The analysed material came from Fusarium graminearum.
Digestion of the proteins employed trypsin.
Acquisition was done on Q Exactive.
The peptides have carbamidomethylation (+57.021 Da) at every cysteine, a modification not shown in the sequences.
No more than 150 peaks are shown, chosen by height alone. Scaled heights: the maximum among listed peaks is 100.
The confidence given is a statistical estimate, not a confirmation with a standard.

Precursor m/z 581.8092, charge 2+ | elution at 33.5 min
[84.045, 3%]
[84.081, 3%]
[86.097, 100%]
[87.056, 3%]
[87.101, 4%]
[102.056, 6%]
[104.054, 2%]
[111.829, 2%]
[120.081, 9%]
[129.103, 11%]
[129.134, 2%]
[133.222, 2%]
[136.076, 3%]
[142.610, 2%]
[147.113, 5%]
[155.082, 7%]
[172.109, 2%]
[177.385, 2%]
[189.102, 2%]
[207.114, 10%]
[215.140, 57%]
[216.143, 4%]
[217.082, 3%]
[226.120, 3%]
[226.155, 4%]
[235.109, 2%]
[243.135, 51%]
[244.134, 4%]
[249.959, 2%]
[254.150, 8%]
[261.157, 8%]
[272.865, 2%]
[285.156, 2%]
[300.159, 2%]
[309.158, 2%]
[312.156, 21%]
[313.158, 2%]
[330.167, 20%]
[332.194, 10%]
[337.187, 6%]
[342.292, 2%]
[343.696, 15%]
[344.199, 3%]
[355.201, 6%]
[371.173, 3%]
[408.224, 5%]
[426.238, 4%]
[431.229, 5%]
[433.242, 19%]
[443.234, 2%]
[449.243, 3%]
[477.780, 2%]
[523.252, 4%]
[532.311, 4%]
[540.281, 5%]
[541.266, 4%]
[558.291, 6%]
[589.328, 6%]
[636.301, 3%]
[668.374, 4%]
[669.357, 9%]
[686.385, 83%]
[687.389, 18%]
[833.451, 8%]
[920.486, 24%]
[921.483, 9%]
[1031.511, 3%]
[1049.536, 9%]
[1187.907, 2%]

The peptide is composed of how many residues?
11 residues long.

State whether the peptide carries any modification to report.
Nope.

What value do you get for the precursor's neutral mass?
1161.604 Da. Working: subtract the proton mass 1.00728 from the m/z, then multiply by 2.

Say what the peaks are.
147.113 [y1]; 261.157 [y2]; 332.194 [y3]; 433.242 [y4]; 532.311 [y5]; 589.328 [y6]; 686.385 [y7]; 343.696 [y7^2]; 833.451 [y8]; 920.486 [y9]; 1049.536 [y10]; 243.135 [b2]; 330.167 [b3]; 129.103 [y1-18]; 668.374 [y7-18]; 669.357 [y7-17]; 408.224 [y8-18^2]; 1031.511 [y10-18]; 312.156 [b3-18]; 215.140 [a2]; 155.082 [PG internal]; 207.114 [SF-28 internal]; 217.082 [ES internal]; 235.109 [SF internal]; 254.150 [PGV internal]; 355.201 [PGVT internal]; 426.238 [PGVTA internal]; 540.281 [PGVTAN internal]; 84.045 [imm. E-18]; 84.081 [imm. K-17]; 86.097 [imm. L/I]; 87.056 [imm. N]; 102.056 [imm. E]; 120.081 [imm. F]; 87.101 [imm. L/I M+1]; 216.143 [a2 M+1]; 313.158 [b3-18 M+1]; 344.199 [y7^2 M+1]; 687.389 [y7 M+1]; 921.483 [y9 M+1]

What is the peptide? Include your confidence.
IESFPGVTANK
Confidence: 0.99